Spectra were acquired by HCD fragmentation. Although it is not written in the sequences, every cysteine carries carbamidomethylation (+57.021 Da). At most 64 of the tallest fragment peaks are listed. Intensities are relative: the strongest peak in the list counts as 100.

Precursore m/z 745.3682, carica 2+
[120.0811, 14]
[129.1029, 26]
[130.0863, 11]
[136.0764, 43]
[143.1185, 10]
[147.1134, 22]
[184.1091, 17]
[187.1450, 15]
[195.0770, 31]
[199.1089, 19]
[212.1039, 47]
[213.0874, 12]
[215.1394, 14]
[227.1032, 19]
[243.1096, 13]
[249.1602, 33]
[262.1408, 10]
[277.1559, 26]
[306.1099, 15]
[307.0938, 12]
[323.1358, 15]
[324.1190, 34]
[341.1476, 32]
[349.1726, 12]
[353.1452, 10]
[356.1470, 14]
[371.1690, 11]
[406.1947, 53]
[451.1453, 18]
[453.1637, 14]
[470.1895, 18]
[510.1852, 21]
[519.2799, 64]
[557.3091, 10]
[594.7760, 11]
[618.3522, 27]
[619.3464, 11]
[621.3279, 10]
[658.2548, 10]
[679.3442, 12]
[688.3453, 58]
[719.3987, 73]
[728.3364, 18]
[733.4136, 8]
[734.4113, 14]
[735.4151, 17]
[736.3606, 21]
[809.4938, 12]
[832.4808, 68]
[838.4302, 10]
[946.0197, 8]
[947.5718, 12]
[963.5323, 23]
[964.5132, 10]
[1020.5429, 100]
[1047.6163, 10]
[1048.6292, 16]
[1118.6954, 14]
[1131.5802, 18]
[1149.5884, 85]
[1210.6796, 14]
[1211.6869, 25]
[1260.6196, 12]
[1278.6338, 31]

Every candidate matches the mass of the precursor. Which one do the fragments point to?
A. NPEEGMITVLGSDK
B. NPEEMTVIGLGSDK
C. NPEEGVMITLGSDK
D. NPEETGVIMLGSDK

Result: A, NPEEGMITVLGSDK. b and y ions with a match: 16 for A, 12 for B, 14 for C and 12 for D.

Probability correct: 0.99
Labelled peaks: 129.1029 [y1-H2O+], 130.0863 [y1-NH3+], 147.1134 [y1+], 184.1091 [a2+], 187.1450 [int(IT-CO)], 195.0770 [b2-NH3+], 199.1089 [int(PE-CO)], 212.1039 [b2+], 215.1394 [int(IT)], 227.1032 [int(PE)], 262.1408 [y2+], 323.1358 [b3-H2O+], 324.1190 [b3-NH3+], 341.1476 [b3+], 349.1726 [y3+], 356.1470 [int(PEE)], 406.1947 [y4+], 453.1637 [b4-NH3+], 470.1895 [b4+], 510.1852 [b5-NH3+], 519.2799 [y5+], 618.3522 [y6+], 658.2548 [b6+], 679.3442 [y13-H2O++], 688.3453 [y13++], 719.3987 [y7+], 736.3606 [prec-H2O++], 832.4808 [y8+], 1020.5429 [y10+], 1131.5802 [y11-H2O+], 1149.5884 [y11+], 1260.6196 [y12-H2O+], 1278.6338 [y12+]